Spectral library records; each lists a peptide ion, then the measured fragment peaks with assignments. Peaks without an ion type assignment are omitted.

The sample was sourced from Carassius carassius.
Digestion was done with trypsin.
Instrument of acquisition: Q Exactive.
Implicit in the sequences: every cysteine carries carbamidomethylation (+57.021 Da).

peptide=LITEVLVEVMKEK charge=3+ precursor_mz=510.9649
[
x=185.1644 y=14 internal-VL-CO
x=199.1805 y=95 a2
x=201.1232 y=7 internal-EV-CO
x=203.1025 y=35 internal-TE-CO
x=213.1600 y=13 internal-VL
x=227.1750 y=18 b2
x=229.1183 y=7 internal-EV
x=231.0973 y=75 internal-TE
x=258.1452 y=4 y2-H2O
x=260.1438 y=8 internal-MK
x=276.1554 y=5 y2
x=330.1647 y=50 internal-TEV
x=404.2488 y=15 y3
x=441.2721 y=5 internal-EVLV
x=443.2504 y=6 internal-ITEV
x=535.2897 y=27 y4
x=537.8182 y=5 y9++
x=634.3572 y=23 y5
x=745.3849 y=10 y6-H2O
x=763.4011 y=73 y6
x=862.4709 y=100 y7
x=975.5535 y=83 y8
x=1074.6143 y=44 y9
x=1304.7104 y=66 y11
]
Confidence: secure, 99%

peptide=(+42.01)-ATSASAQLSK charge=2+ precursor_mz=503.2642
[
x=197.0920 y=19 b2-H2O
x=215.1030 y=8 b2
x=234.1443 y=15 y2
x=284.1237 y=32 b3-H2O
x=347.2251 y=12 y3
x=355.1608 y=10 b4-H2O
x=475.2886 y=9 y4
x=529.3068 y=20 y5-NH3
x=546.3207 y=11 y5
x=633.3583 y=100 y6
x=704.3969 y=75 y7
x=791.4222 y=49 y8
]
Confidence: secure, 99%